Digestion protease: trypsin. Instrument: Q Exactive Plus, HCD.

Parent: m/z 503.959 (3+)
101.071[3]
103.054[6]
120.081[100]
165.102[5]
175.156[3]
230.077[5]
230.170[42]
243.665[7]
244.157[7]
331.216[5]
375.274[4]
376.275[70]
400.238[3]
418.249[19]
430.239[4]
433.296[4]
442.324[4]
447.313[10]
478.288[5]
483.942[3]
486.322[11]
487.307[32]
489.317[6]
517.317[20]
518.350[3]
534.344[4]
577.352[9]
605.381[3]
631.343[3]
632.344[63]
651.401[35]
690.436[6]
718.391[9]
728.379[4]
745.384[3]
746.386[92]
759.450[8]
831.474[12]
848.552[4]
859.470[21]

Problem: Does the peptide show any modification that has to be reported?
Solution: Yes. What should be reported: a TMT 6/10/11-plex tag on the N-terminus and a TMT 6/10/11-plex tag on K9.

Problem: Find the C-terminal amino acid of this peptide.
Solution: Lysine (K)

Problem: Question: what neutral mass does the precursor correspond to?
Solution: 1508.855 Da, calculated as (m/z − 1.00728) × 3.

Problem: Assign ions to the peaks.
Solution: 120.081 imm(F); 746.386 b5; 376.275 y1; 632.344 b4; 230.170 intact tag; 651.401 y3; 487.307 y2-NH3; 859.470 b6; 517.317 b3; 418.249 b2; 831.474 a6; 486.322 y2-H2O; 718.391 a5; 244.157 y2-NH3^2; 489.317 a3; 331.216 b1; 230.077 int(DN); 728.379 b5-H2O; 101.071 imm(Q); 400.238 b2-H2O

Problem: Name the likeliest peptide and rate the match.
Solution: (+229.16)-TSVDNLFQK(+229.16)
Confidence in the match: 0.99

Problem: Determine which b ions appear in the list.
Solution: b1, b2, b3, b4, b5 and b6.

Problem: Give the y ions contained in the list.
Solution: y1 and y3.

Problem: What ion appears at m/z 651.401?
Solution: Ion y3 is the peak at m/z 651.401: the last 3 residues (FQK), charge 1+.

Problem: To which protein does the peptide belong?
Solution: Nuclear pore complex protein (NUP107, A0A8V0YN32), residues 244 to 252.